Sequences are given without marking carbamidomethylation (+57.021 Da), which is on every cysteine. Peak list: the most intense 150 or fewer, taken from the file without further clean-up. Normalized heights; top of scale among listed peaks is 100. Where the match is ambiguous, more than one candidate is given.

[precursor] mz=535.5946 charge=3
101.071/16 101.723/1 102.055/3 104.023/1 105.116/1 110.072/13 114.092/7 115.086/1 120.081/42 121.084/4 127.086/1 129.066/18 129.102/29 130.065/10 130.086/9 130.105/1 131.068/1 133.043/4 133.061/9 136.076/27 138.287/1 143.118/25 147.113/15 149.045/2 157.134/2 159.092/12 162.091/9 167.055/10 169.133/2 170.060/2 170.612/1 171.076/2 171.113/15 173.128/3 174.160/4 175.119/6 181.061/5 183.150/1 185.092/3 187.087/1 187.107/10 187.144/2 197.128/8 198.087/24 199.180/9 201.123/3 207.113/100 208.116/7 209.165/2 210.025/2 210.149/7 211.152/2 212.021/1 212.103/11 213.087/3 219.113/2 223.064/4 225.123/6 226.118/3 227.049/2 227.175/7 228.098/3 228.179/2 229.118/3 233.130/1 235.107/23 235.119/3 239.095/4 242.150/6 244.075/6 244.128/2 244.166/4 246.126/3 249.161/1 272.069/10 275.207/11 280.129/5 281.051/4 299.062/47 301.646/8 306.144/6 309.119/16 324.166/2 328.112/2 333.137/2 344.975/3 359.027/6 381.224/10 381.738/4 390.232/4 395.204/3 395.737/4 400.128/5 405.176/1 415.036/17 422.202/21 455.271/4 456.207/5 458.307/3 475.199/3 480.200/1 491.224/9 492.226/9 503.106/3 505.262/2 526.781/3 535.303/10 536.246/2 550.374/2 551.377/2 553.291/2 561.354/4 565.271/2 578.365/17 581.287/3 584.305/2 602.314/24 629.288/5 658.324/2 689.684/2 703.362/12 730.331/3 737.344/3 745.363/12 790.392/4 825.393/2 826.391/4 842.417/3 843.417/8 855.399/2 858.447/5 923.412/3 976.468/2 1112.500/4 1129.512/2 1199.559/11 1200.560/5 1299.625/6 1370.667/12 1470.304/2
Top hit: SFAVAHW[+15.9949]STPDDKK (45%); else SFAVAH[+15.9949]WSTPDDKK (30%); else none of these (25%)
Observed mass: 1603.762 Da
Assigned peaks under the best match: 147.11 y1 | 275.21 y2 | 390.23 y3 | 505.26 y4 | 602.31 y5 | 703.36 y6 | 790.39 y7 | 565.27 y9 2+ | 1299.63 y11 | 1370.67 y12 | 235.11 b2 | 306.14 b3 | 129.10 y1-H2O | 130.09 y1-NH3 | 187.11 y3-NH3 2+ | 244.13 y4-H2O 2+ | 584.31 y5-H2O | 1112.50 y9-NH3 | 207.11 a2 | 242.15 int. AVA | 328.11 int. PDD | 456.21 int. PDDK | 110.07 imm. H | 120.08 imm. F | 159.09 imm. W | 121.08 imm. F 13C | 130.11 y1-H2O 13C | 208.12 a2 13C

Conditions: The specimen is from Xenopus laevis. Experimental condition: material: calvaria bone (frontoparietal); time: stage NF60 (metamorphic tadpole). Digest: trypsin. Source instrument: Q Exactive HF-X. Fragment peaks have been charge-reduced to 1+ wherever their charge could be determined.